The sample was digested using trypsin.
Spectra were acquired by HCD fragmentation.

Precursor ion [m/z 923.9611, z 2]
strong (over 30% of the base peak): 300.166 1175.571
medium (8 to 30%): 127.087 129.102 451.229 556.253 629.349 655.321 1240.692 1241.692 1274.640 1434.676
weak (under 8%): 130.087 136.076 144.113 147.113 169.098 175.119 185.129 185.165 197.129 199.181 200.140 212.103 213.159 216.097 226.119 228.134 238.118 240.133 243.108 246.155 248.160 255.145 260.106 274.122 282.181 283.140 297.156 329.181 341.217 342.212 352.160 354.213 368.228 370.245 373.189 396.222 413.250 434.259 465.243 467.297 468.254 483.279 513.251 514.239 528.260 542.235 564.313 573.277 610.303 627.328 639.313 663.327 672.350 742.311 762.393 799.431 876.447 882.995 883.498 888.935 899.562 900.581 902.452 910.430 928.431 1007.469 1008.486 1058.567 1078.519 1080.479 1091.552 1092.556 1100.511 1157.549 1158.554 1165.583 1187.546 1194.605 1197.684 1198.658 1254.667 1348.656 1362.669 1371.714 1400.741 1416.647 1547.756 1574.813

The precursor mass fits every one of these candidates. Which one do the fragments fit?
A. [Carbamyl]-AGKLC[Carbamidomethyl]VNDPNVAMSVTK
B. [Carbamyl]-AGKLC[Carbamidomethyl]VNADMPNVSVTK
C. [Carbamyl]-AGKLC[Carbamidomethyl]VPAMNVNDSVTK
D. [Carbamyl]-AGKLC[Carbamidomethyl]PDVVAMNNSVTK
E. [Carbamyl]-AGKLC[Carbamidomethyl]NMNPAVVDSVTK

Result: C, [Carbamyl]-AGKLC[Carbamidomethyl]VPAMNVNDSVTK. b and y ions matched: 11 for A, 11 for B, 16 for C, 9 for D and 10 for E.

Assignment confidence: confident
Interpreted peaks:
ion	m/z
y1	147.113
y2	248.160
y4	434.259
y6	663.327
y7	762.393
y8	876.447
y9	1007.469
y10	1078.519
y11	1175.571
y12	1274.640
y13	1434.676
y14	1547.756
b3	300.166
b4	413.250
b5	573.277
b6	672.350
y1-18	129.102
y1-17	130.087
y11-18	1157.549
y11-17	1158.554
y13-18	1416.647
b3-17	283.140
b4-17	396.222
b5-17	556.253
b6-17	655.321
int. PA	169.098
int. VP	197.129
int. C[Carbamidomethyl]V	260.106
int. LC[Carbamidomethyl]	274.122
int. LC[Carbamidomethyl]V	373.189
int. PAMNV	513.251